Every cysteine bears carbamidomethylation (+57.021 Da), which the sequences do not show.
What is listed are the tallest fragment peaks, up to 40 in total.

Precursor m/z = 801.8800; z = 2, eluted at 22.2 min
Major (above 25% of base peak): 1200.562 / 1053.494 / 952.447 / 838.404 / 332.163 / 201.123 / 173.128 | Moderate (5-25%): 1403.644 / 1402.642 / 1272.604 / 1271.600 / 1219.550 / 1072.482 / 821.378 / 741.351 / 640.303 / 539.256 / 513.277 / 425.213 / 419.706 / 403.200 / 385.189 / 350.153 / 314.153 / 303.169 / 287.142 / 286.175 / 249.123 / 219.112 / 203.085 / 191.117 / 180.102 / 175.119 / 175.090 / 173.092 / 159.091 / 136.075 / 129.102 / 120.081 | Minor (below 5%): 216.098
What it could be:
#1 SLMAFTNPTTNSYR	99%
Chemical formula: C69H107N19O23S; Theoretical neutral mass: 1601.7508 Da; Error: -3.3 ppm; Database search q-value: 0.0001; Taxon: Coprothermobacter proteolyticus
Labelled peaks: 120.081 is Imm-F, 136.075 is Imm-Y, 173.128 is a2, 175.090 is internal-MA-CO, 175.119 is y1, 191.117 is internal-AF-CO, 201.123 is b2, 203.085 is internal-MA, 216.098 is internal-TN, 219.112 is internal-AF, 249.123 is internal-FT, 314.153 is b3-H2O, 332.163 is b3, 350.153 is internal-MAF, 385.189 is b4-H2O, 403.200 is b4, 419.706 is y7++, 425.213 is y3, 539.256 is y4, 640.303 is y5, 741.351 is y6, 821.378 is y7-NH3, 838.404 is y7, 952.447 is y8, 1053.494 is y9, 1200.562 is y10, 1271.600 is y11, 1272.604 is y11 isotope, 1402.642 is y12, 1403.644 is y12 isotope

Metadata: Enzyme: trypsin. MS/MS on Q Exactive, fragmentation by HCD.